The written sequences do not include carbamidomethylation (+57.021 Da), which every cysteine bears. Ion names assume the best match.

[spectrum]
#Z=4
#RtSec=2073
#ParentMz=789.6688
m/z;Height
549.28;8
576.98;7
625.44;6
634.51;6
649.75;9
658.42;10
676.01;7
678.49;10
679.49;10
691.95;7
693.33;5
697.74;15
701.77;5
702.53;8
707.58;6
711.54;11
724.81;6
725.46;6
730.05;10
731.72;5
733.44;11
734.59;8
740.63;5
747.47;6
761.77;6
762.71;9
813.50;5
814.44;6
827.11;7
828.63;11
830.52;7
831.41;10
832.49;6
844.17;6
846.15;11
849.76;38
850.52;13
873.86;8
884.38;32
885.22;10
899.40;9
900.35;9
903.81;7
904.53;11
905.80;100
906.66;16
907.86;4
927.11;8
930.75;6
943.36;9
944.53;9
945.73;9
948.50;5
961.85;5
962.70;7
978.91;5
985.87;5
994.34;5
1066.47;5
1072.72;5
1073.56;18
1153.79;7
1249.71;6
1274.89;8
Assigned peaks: 549.28: y4 | 678.49: y5 +E | 904.53: y7 +IL | 733.44: y12++ | 849.76: y21+++ | 905.80: y23+++ +PA | 707.58: b7 | 1066.47: b10 +ETE | 945.73: b17++ | 702.53: b19+++ +NT | 697.74: y17+++ or y11++ | 846.15: b15++ or y14-H2O++
Best match: VTIKPAPETEKRPQDAKNTM[+15.9949]ILEICTR
Posterior probability: 99%
PTMs: oxidation on M20
Mass error: -0.6 ppm
Share of listed intensity explained: 36%
Cleavages seen: 10 of 26
Protein match: Complement C3 (C3, P01024)
Residues: 1365-1391
Measured neutral mass: 3154.646 Da
Residues whose order the peaks leave open: V1-K4, P5-A6, E8-E10, K11-D15, A16-K17, N18-T19, I24-R27

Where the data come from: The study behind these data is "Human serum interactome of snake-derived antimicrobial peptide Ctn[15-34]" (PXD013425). Species of origin: Homo sapiens. Peptides were generated by digestion with trypsin. Acquired on LTQ Orbitrap Velos with CID. Fragment masses are of low resolution, good to about 0.5 m/z.